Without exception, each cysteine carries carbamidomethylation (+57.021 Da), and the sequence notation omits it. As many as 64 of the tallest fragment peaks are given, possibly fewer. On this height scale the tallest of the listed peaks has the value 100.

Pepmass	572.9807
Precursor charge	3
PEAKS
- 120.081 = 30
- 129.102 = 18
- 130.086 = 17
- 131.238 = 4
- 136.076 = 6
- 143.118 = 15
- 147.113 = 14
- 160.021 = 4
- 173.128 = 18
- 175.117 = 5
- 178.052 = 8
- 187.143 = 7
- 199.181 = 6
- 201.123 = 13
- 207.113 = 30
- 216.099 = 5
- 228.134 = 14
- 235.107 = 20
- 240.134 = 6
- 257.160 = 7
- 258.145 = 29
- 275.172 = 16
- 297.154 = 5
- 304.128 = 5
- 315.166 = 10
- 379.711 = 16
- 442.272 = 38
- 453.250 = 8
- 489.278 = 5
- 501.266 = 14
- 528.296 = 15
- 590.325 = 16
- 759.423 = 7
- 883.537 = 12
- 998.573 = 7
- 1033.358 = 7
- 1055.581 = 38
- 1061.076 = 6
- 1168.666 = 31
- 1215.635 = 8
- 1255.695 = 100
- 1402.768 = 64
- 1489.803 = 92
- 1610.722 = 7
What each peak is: 147.113 [y1+], 275.172 [y2+], 501.266 [y4+], 883.537 [y7+], 442.272 [y7++], 998.573 [y8+], 1055.581 [y9+], 528.296 [y9++], 1168.666 [y10+], 1255.695 [y11+], 1402.768 [y12+], 1489.803 [y13+], 228.134 [b3+], 315.166 [b4+], 129.102 [y1-H2O+], 130.086 [y1-NH3+], 257.160 [y2-H2O+], 258.145 [y2-NH3+], 297.154 [b4-H2O+], 173.128 [internal-LS-CO], 201.123 [internal-LS], 207.113 [internal-SF-CO], 235.107 [internal-SF], 120.081 [imm. F]
Putative peptide: GGLSFSLGDIRIPEQK, high, 99%
Modified residues: none
Calculated monoisotopic mass: 1715.9206 Da
Mass error: -0.2 ppm
Matched intensity: 81%
Protein match: DNA-directed RNA polymerase subunit beta' (rpoC, A5FIJ4)
Protein positions: 655-670
Precursor neutral mass: 1715.920 Da
Order not fixed by the main ion series: G1-L3, I10-I12, P13-E14

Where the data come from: The material is from Flavobacterium johnsoniae. Sample conditions: strain: CJ1827 (streptomycin-resistant derivative of ATCC 17061); material: cell lysate; medium: Casitone Yeast Extract (CYE); extract: anti-GFP co-immunoprecipitation after DSSO cross-linking. The enzyme used for digestion was trypsin. Recorded on Q Exactive Plus. Peaks come from MaxQuant's processed lists, in which most multiply charged fragments are given as 1+.